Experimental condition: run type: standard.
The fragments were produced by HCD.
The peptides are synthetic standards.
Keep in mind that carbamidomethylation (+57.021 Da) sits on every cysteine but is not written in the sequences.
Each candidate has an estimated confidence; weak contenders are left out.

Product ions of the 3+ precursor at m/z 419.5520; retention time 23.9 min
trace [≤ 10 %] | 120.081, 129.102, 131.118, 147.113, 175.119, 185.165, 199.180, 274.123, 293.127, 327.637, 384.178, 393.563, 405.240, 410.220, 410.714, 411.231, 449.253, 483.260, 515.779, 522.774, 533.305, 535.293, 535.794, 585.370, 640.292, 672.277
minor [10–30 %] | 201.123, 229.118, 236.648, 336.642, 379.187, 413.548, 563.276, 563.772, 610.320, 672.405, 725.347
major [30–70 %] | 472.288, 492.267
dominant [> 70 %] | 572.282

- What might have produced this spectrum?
  ICSSHSLPLSR
Reliability: 99%

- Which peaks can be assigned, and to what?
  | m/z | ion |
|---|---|
| 175.12 | y1 |
| 201.12 | int(SL) |
| 236.65 | y4(2+) |
| 274.12 | b2 |
| 293.13 | b5(2+) |
| 327.64 | b6-18(2+) |
| 336.64 | b6(2+) |
| 384.18 | b7-18(2+) |
| 405.24 | y7(2+) |
| 413.55 | p-18(3+) |
| 472.29 | y4 |
| 483.26 | y9-18(2+) |
| 492.27 | y9(2+) |
| 563.28 | y10-18(2+) |
| 563.77 | y10-17(2+) |
| 572.28 | y10(2+) |
| 585.37 | y5 |
| 672.28 | b6 |
| 672.41 | y6 |

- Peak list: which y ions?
  y1, y4, y5, y6, y7, y9 and y10.

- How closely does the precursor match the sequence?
  Computed m/z 419.5520, giving -0.1 ppm error.

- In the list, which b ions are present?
  b2, b5 and b6.